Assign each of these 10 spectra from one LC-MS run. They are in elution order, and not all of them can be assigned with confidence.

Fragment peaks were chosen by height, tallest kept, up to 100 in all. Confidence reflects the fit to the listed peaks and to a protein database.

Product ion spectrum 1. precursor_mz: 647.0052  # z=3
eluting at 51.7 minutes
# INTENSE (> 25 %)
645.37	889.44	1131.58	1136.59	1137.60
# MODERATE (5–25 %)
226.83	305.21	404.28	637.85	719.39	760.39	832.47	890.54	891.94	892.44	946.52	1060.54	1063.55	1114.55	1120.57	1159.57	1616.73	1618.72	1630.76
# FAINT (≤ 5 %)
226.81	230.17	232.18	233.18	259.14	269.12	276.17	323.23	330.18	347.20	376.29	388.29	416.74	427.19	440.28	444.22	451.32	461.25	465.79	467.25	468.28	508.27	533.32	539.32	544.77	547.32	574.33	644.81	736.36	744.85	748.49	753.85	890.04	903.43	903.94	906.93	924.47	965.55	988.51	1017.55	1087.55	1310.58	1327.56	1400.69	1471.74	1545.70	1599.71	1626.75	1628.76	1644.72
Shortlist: no peptide assigned

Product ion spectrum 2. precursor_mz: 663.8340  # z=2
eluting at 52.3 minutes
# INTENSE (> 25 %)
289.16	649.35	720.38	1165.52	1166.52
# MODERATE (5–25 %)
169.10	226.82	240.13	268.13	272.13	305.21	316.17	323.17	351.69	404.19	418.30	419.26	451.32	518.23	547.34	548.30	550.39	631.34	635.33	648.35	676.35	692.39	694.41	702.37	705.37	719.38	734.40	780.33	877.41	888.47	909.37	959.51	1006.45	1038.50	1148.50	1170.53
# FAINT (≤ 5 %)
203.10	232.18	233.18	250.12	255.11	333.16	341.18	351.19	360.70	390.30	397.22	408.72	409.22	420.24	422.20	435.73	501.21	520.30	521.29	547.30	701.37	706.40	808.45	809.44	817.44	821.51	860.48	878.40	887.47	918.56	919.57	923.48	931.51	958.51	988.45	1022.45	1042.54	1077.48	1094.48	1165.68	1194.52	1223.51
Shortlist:
- [TMTpro]-LEFN[Deamidated]NDNR [confident, 98%]
Modifications: a TMTpro tag on the N-terminus and deamidation on N4 | Elemental formula: C50[13C]7H88N14[15N]2O20 | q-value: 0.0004 | Order taken from the database: N7-R8
Peak labels:
mz,ion
272.13,y2-NH3
289.16,y2
305.21,whole tag
390.30,a1
404.19,y3
418.30,b1
501.21,y4-NH3
518.23,y4
547.34,b2
694.41,b3
780.33,y6
809.44,b4
909.37,y7
923.48,b5
1038.50,b6

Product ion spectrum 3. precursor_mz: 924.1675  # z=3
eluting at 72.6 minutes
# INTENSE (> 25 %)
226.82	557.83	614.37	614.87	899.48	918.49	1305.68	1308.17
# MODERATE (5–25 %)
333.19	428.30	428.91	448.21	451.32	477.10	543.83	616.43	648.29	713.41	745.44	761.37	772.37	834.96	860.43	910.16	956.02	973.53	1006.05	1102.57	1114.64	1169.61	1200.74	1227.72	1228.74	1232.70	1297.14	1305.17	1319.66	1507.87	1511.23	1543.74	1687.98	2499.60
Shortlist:
- [TMTpro]-EGTRPAVVIPTNEELVIAQ[Deamidated]DASR [probable, 90%]
Modifications: a TMTpro tag on the N-terminus and deamidation on Q19 | Elemental formula: C113[13C]7H201N31[15N]2O41 | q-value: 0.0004 | Order taken from the database: E1-V8, P10-T11, N12-E13, A18-Q19, A21-R23
Peak labels:
mz,ion
333.19,y3
448.21,y4
557.83,b8^2+
614.37,b9^2+
648.29,y6
713.41,b11^2+
761.37,y7
772.37,y14^2+
834.96,b13^2+
860.43,y8
899.48,b14^2+
918.49,precursor-NH3^3+
956.02,b15^2+
973.53,y9
1102.57,y10
1114.64,b8
1227.72,b9
1543.74,y14

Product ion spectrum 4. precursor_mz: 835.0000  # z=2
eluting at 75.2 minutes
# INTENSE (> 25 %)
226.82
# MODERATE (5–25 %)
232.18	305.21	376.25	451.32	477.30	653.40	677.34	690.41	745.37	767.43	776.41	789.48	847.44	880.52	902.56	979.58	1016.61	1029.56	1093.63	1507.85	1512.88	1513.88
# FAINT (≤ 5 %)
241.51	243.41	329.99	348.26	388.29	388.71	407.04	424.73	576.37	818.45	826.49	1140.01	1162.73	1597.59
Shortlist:
- [TMTpro]-ATVNVLNW[Oxidation]K[TMTpro] [probable, 90%]
Modifications: a TMTpro tag on the N-terminus, oxidation on W8 and a TMTpro tag on K9 | Elemental formula: C64[13C]14H127N15[15N]4O20 | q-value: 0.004 | Order taken from the database: none
Peak labels:
mz,ion
305.21,whole tag
348.26,a1
376.25,b1
451.32,y1
477.30,b2
576.37,b3
653.40,y2
690.41,b4
767.43,y3
789.48,b5
826.49,precursor-NH3^2+
880.52,y4
902.56,b6
979.58,y5
1016.61,b7
1093.63,y6

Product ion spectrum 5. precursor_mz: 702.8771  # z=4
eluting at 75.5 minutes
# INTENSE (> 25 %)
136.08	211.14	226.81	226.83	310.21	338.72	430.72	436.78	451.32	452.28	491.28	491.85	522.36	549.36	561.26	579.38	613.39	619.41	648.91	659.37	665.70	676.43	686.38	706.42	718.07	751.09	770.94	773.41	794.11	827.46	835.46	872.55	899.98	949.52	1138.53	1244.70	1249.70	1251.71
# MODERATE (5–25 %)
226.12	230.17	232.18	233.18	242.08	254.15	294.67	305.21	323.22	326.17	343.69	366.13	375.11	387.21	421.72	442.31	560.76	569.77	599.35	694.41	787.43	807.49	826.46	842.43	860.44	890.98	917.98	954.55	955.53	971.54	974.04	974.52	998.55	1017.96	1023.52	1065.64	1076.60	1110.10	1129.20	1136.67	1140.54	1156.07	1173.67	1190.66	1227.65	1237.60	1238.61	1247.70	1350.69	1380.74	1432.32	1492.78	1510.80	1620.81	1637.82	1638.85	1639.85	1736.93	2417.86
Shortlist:
- [TMTpro]-DAPANSYDVIIVDGSDPVGPAK[TMTpro] [probable, 85%]
- [TMTpro]-DAAPNSYDVIIVDGSDPVGPAK[TMTpro] [unlikely, 10%]
The fragments do not clearly separate these candidates.
Modifications: a TMTpro tag on the N-terminus and a TMTpro tag on K22 | Elemental formula: C112[13C]14H200N26[15N]4O41 | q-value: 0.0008 | Order taken from the database: D1-A2, P3-A4, Y7-D8, I11-D16, P17-V18
Peak labels (best match):
mz,ion
136.08,imm Y
226.12,internal GPA
254.15,internal PVG
305.21,whole tag
310.21,y3^2+
338.72,y4^2+
366.13,internal SYD
375.11,internal DGSD
436.78,y6^2+
451.32,y1
491.28,b2
522.36,y2
619.41,y3
659.37,b4
676.43,y4
773.41,b5
842.43,b6-H2O
860.44,b6
872.55,y6
1138.53,b8
1237.60,b9
1238.61,b9 13C
1350.69,b10

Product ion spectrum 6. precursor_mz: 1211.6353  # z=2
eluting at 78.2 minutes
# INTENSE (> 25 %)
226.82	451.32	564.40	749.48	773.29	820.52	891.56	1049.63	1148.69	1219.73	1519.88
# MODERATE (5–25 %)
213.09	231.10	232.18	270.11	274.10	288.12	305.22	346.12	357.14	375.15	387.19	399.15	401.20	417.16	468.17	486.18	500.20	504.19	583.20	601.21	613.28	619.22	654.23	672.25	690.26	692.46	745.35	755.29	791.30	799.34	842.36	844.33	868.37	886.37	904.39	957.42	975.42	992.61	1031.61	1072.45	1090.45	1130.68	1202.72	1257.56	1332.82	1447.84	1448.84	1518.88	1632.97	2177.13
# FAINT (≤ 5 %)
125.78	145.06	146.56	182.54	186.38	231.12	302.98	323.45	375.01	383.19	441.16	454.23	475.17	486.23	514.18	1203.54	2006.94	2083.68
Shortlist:
- SGETEDATIADLAVGTAAGQIK[TMTpro] [confident, 99%]
Modifications: a TMTpro tag on K22 | Elemental formula: C96[13C]7H173N25[15N]2O39 | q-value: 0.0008 | Order taken from the database: S1-G2
Peak labels:
mz,ion
145.06,b2
213.09,internal ET-H2O
231.10,internal ET
270.11,internal GET-H2O
274.10,b3
288.12,internal GET
305.22,whole tag
346.12,internal TED
357.14,b4-H2O
375.15,b4
401.20,internal DATI
417.16,internal GETE
451.32,y1
475.17,internal ETED
486.18,b5-H2O
504.19,b5
564.40,y2
601.21,b6-H2O
619.22,b6
672.25,b7-H2O
690.26,b7
692.46,y3
749.48,y4
773.29,b8-H2O
791.30,b8
820.52,y5
886.37,b9-H2O
891.56,y6
904.39,b9
957.42,b10-H2O
975.42,b10
992.61,y7
1031.61,y8-H2O
1049.63,y8
1072.45,b11-H2O
1090.45,b11
1130.68,y9-H2O
1148.69,y9
1203.54,b12
1219.73,y10
1332.82,y11
1447.84,y12
1448.84,y12 13C
1518.88,y13
1519.88,y13 13C

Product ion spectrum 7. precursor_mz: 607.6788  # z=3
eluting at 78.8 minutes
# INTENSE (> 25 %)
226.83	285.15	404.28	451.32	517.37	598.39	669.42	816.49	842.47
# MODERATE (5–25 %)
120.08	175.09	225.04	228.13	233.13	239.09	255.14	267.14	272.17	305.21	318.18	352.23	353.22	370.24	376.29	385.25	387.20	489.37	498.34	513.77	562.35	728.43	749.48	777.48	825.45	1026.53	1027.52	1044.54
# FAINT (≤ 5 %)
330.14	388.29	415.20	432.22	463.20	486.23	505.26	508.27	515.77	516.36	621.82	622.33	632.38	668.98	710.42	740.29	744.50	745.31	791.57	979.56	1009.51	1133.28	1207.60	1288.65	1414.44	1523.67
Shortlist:
- [TMTpro]-VIPYW[Oxidation]NETILPR [probable, 90%]
Modifications: a TMTpro tag on the N-terminus and oxidation on W5 | Elemental formula: C80[13C]7H134N18[15N]2O22 | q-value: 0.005 | Order taken from the database: E7-T8, P11-R12
Peak labels:
mz,ion
255.14,y2-NH3
272.17,y2
305.21,whole tag
376.29,a1
385.25,y3
404.28,b1
463.20,internal PYW[Oxidation]
489.37,a2
498.34,y4
513.77,y8-H2O^2+
517.37,b2
710.42,y6-H2O
728.43,y6
749.48,a4
777.48,b4
825.45,y7-NH3
842.47,y7
979.56,b5
1026.53,y8-H2O
1027.52,y8-NH3
1044.54,y8
1207.60,y9

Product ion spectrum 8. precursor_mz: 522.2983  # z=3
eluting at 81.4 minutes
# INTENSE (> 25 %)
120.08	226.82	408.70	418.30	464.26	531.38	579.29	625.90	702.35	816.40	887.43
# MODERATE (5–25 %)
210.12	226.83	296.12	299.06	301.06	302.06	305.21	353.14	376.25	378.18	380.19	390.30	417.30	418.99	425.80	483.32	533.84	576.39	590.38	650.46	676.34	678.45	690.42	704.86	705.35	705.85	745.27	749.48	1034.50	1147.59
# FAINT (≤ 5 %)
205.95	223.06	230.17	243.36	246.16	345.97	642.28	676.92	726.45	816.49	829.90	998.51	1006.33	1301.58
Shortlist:
- [TMTpro]-IIFAGT[Dehydrated]PDFAAR [probable, 90%]
Modifications: a TMTpro tag on the N-terminus and dehydration on T6 | Elemental formula: C68[13C]7H114N16[15N]2O18 | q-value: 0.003 | Order taken from the database: F9-A10, A11-R12
Peak labels:
mz,ion
120.08,imm F
246.16,y2
296.12,internal T[Dehydrated]PD
305.21,whole tag
353.14,internal GT[Dehydrated]PD
380.19,y7^2+
390.30,a1
408.70,y8^2+
418.30,b1
464.26,y4
531.38,b2
579.29,y5
650.46,a3
676.34,y6
678.45,b3
749.48,b4
816.40,y8
887.43,y9
1034.50,y10
1147.59,y11

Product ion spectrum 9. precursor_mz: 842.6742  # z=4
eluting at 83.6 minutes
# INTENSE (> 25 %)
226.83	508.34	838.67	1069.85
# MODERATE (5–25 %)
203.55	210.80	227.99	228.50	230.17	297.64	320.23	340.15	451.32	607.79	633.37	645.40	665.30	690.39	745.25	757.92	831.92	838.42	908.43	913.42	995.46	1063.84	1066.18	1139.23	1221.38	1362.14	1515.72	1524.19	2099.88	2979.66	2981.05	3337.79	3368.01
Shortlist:
- [TMTpro]-FRPYVGAGINYTTFFDNGFNDHGK[TMTpro] and a sodium ion in place of a proton (+21.982 Da), position not fixed by the fragments [possible, 40%]
Peak labels:
mz,ion
451.32,y1
508.34,y2
607.79,y8^2+
633.37,b9^2+
645.40,y3
665.30,y9^2+
690.39,b10^2+
838.42,precursor-NH3^4+
838.67,precursor-NH3^4+ 13C
913.42,y13^2+
1362.14,b21^2+

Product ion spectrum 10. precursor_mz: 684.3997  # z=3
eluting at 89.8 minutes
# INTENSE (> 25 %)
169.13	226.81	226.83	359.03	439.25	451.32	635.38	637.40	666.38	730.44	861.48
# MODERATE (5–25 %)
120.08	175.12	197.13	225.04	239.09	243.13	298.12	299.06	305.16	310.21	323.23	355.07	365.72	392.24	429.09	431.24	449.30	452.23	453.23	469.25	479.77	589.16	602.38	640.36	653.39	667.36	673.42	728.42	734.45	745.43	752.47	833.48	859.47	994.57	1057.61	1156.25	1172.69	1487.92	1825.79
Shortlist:
- [TMTpro]-SPIAGMPVLEVW[Oxidation]K[TMTpro] [likely, 75%]
Peak labels:
mz,ion
310.21,internal PVL
392.24,b1
439.25,internal PVLE
451.32,y1
602.38,b3
635.38,y2-H2O
653.39,y2
673.42,b4
730.44,b5
734.45,y3-H2O
833.48,a6
861.48,b6
1057.61,b8
1172.69,y7-H2O

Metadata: The peptides result from digestion with trypsin. Instrument of acquisition: Orbitrap Fusion Lumos.